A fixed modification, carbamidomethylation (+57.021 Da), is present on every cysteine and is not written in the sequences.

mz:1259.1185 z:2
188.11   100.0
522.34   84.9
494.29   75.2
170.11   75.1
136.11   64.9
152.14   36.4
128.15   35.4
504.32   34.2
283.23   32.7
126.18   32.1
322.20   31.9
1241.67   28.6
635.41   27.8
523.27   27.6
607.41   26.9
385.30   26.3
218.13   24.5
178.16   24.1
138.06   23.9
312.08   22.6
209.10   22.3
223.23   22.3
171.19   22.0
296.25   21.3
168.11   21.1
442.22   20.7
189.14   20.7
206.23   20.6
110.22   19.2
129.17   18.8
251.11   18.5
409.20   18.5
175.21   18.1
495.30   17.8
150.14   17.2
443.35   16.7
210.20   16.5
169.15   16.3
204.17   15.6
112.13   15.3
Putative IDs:
- LSIAHIPVTDNDNETQYHFFR - very likely
PTMs: none
Chemical formula: C113H165N31O35
Monoisotopic mass: 2516.2084 Da
Error: +5.6 ppm
Protein match: Uncharacterized ferredoxin-like protein YdhX (ydhX, Q8X616)
Taxon: Escherichia coli
Stretches of unproven order: L1-A4, P7-D12, N13-F19
Fragment assignments:
188.11   100.0 unassigned
522.34   84.9 b5
494.29   75.2 a5
170.11   75.1 unassigned
136.11   64.9 immonium Y
152.14   36.4 unassigned
128.15   35.4 unassigned
504.32   34.2 b5-H2O
283.23   32.7 unassigned
126.18   32.1 unassigned
322.20   31.9 y2
1241.67   28.6 y9
635.41   27.8 b6
523.27   27.6 b5 M+1
607.41   26.9 a6
385.30   26.3 b4
218.13   24.5 unassigned
178.16   24.1 unassigned
138.06   23.9 unassigned
312.08   22.6 unassigned
209.10   22.3 unassigned
223.23   22.3 unassigned
171.19   22.0 unassigned
296.25   21.3 b3-H2O
168.11   21.1 unassigned
442.22   20.7 unassigned
189.14   20.7 unassigned
206.23   20.6 unassigned
110.22   19.2 immonium H
129.17   18.8 unassigned
251.11   18.5 unassigned
409.20   18.5 unassigned
175.21   18.1 y1
495.30   17.8 unassigned
150.14   17.2 unassigned
443.35   16.7 unassigned
210.20   16.5 unassigned
169.15   16.3 unassigned
204.17   15.6 unassigned
112.13   15.3 unassigned

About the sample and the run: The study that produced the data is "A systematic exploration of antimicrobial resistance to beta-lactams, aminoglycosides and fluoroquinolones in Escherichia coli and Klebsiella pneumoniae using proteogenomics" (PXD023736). Derived from Escherichia coli. Conditions of this sample: material: cell pellet; medium: Mueller-Hinton II broth; time: overnight culture. The peptides come from proteins digested with trypsin. Peptides were fragmented with HCD and the spectra were recorded on Orbitrap Fusion Lumos. Fragment tolerance: 0.5 m/z.